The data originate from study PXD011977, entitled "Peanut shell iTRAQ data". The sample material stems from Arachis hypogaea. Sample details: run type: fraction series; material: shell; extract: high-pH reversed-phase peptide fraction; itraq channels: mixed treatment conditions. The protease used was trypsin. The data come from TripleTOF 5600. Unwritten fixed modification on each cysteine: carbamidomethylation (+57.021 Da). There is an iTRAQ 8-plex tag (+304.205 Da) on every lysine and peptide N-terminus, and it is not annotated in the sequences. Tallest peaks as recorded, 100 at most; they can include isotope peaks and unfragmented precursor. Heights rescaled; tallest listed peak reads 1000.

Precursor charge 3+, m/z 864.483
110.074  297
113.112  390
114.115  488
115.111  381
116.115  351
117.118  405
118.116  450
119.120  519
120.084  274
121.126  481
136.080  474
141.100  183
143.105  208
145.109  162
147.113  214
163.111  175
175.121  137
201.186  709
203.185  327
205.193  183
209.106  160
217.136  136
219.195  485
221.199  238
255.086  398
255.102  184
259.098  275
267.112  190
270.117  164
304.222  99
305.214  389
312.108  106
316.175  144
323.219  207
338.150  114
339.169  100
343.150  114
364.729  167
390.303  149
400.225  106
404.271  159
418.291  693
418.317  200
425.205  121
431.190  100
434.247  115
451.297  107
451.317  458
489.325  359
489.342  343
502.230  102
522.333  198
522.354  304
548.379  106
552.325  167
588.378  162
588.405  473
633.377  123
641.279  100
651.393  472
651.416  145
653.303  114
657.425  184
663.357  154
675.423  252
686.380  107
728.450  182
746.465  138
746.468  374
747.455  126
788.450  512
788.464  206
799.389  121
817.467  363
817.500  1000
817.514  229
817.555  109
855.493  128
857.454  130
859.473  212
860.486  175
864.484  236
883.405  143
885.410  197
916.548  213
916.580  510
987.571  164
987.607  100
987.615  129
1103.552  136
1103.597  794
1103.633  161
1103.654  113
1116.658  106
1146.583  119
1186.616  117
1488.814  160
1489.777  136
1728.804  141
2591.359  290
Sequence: LAVSAAVAESVADPFAHEAK [99%]
Modified residues: only the fixed ones
Elemental formula: C102[13C]14H187N29[15N]2O35
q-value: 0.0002
Measured neutral mass: 2590.427 Da
Residues whose order the peaks leave open: S10-D13, P14-A16
What each peak is:
| m/z | ion |
|---|---|
| 418.291 | b1+ |
| 119.120 | reporter ion |
| 788.450 | y4+ |
| 916.580 | b7+ |
| 114.115 | reporter ion |
| 588.405 | b3+ |
| 651.393 | y3+ |
| 451.317 | y1+ |
| 118.116 | reporter ion |
| 117.118 | reporter ion |
| 113.112 | reporter ion |
| 305.214 | whole tag |
| 115.111 | reporter ion |
| 746.468 | b5+ |
| 116.115 | reporter ion |
| 489.342 | b2+ |
| 522.354 | y2+ |
| 110.074 | imm(H) |
| 675.423 | b4+ |
| 864.484 | prec+++ |
| 817.514 | b6+ |
| 657.425 | b4-H2O+ |
| 728.450 | b5-H2O+ |
| 1103.633 | y7+ |
| 1488.814 | b13+ |
| 390.303 | a1+ |
| 987.615 | b8+ |
| 633.377 | y3-H2O+ |
| 653.303 | PFAHEA internal |
| 1116.658 | b9+ |
| 431.190 | ADPF internal |